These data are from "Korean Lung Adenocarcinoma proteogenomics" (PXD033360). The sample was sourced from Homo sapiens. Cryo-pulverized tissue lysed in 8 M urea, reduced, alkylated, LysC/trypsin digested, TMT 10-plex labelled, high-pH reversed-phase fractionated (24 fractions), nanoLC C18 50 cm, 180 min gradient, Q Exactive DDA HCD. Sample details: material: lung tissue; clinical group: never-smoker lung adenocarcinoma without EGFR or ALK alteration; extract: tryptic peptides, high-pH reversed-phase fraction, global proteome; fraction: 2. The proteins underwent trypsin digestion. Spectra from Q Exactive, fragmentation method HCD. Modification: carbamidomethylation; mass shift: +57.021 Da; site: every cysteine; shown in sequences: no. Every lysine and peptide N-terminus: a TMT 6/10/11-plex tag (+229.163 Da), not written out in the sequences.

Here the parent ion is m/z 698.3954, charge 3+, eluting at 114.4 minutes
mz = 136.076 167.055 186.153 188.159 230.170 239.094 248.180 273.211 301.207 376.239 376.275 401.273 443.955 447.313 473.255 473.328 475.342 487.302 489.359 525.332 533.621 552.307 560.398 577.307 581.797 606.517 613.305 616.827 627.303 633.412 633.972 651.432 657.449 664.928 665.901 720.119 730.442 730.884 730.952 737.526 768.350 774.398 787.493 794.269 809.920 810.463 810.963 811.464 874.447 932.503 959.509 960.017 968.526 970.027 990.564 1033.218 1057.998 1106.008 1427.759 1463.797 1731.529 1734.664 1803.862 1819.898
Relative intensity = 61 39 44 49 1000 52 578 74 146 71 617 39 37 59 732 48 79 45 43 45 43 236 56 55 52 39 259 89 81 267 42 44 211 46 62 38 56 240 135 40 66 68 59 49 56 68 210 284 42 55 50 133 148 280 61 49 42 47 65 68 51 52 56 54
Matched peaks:
| m/z | ion |
|---|---|
| 376.275 | y1+ |
| 475.342 | y2+ |
| 633.412 | y4+ |
| 990.564 | y7+ |
| 810.963 | y11++ |
| 301.207 | b1+ |
| 473.255 | b3+ |
| 552.307 | b7++ |
| 616.827 | b8++ |
| 730.884 | b10++ |
| 774.398 | b11++ |
| 809.920 | b12++ |
| 273.211 | a1+ |
| 230.170 | cleaved tag |
| 811.464 | y11++ isotope |
Call: AGN[Deamidated]ASKDEIDSAVK [98%]
PTMs: deamidation on N3
Chemical formula: C81[13C]12H156N19[15N]3O31
Bonds covered: 8 of 13
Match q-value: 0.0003
Protein match: Tryptophan--tRNA ligase, cytoplasmic (WARS1, P23381)
Precursor neutral mass: 2092.164 Da